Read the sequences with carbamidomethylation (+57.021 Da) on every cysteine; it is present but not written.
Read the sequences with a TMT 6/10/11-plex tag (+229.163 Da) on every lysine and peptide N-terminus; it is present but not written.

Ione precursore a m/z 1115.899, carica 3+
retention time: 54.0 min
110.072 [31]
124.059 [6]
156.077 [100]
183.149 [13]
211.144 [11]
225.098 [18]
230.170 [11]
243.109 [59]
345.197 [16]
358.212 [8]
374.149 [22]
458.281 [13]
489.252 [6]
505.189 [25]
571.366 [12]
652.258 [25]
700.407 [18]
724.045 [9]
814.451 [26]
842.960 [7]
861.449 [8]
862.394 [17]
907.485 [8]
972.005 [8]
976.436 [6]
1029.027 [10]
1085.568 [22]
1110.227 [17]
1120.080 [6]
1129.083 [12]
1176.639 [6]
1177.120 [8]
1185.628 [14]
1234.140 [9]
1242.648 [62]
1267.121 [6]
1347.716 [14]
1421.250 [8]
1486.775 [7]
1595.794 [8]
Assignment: DILENPETGEKEENISLNPIFMMSH (secure)
PTMs: only the fixed ones | Monoisotopic mass: 3344.6674 Da | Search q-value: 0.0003 | Protein: DNA-directed RNA polymerase subunit beta' (rpoC, A0A6P1ZI03) | Position in protein: 697-721 | Measured neutral mass: 3344.675 Da | Order not fixed by the main ion series: P6-K11, P19-I20
Annotated peaks: 110.072 (imm H), 156.077 (y_1), 183.149 (internal PI-CO), 211.144 (internal PI), 225.098 (y_2-H2O), 230.170 (tag ion), 243.109 (y_2), 345.197 (b_1), 358.212 (internal PIF), 374.149 (y_3), 458.281 (b_2), 489.252 (internal PIFM), 505.189 (y_4), 571.366 (b_3), 652.258 (y_5), 700.407 (b_4), 814.451 (b_5), 842.960 (b_11++), 862.394 (y_7), 907.485 (b_12++), 972.005 (b_13++), 976.436 (y_8), 1029.027 (b_14++), 1085.568 (b_15++), 1110.227 (precursor-NH3+++), 1120.080 (b_16-H2O++), 1129.083 (b_16++), 1177.120 (b_17-NH3++), 1185.628 (b_17++), 1234.140 (b_18-NH3++), 1242.648 (b_18++), 1347.716 (b_20++), 1421.250 (b_21++), 1486.775 (b_22++), 1595.794 (b_24++)

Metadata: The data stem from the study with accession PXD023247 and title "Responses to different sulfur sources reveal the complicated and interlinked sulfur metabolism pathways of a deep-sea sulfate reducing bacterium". In terms of species, the sample is from Oceanidesulfovibrio marinus. Sample conditions: run type: fraction series; strain: CS1; material: cells. Proteins were cut into peptides with trypsin. Spectra were recorded on Q Exactive Plus using HCD fragmentation.